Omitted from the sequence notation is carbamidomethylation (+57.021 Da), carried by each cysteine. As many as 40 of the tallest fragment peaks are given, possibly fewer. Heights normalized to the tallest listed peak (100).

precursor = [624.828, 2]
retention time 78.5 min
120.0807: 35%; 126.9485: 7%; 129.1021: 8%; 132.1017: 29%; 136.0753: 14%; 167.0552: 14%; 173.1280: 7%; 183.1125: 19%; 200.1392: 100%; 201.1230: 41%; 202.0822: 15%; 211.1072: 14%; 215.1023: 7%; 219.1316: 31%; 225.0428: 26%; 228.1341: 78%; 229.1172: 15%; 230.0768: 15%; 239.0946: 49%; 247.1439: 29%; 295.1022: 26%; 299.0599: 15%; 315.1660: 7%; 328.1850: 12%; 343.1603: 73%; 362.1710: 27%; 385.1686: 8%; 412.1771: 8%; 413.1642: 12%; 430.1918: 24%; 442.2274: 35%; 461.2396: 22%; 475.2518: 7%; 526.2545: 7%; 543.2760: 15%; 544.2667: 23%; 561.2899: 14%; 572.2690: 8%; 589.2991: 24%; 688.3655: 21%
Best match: NLDVFVLDNSL
Certainty: 0.99
Not ruled out: none
Modifications: none
Formula: C56H89N13O19
Intensity explained: 77%
Bonds covered: 7 of 10
Measured neutral mass: 1247.641 Da
Termini: one end was not made by the enzyme
Fragment annotation:
120.0807: 35% = Imm-F; 126.9485: 7% = ?; 129.1021: 8% = ?; 132.1017: 29% = y1; 136.0753: 14% = ?; 167.0552: 14% = ?; 173.1280: 7% = ?; 183.1125: 19% = ?; 200.1392: 100% = a2; 201.1230: 41% = y2-H2O; 202.0822: 15% = int(NS); 211.1072: 14% = b2-NH3; 215.1023: 7% = int(DV); 219.1316: 31% = y2; 225.0428: 26% = ?; 228.1341: 78% = b2; 229.1172: 15% = int(LD); 230.0768: 15% = int(DN); 239.0946: 49% = ?; 247.1439: 29% = int(VF); 295.1022: 26% = ?; 299.0599: 15% = ?; 315.1660: 7% = a3; 328.1850: 12% = int(LDV); 343.1603: 73% = b3; 362.1710: 27% = int(DVF); 385.1686: 8% = ?; 412.1771: 8% = ?; 413.1642: 12% = ?; 430.1918: 24% = y4-H2O; 442.2274: 35% = b4; 461.2396: 22% = int(DVFV); 475.2518: 7% = int(LDVF); 526.2545: 7% = ?; 543.2760: 15% = y5-H2O; 544.2667: 23% = y5-NH3; 561.2899: 14% = y5; 572.2690: 8% = b5-NH3; 589.2991: 24% = b5; 688.3655: 21% = b6

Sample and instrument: Proteolytic enzyme: trypsin. Spectra were acquired by HCD fragmentation.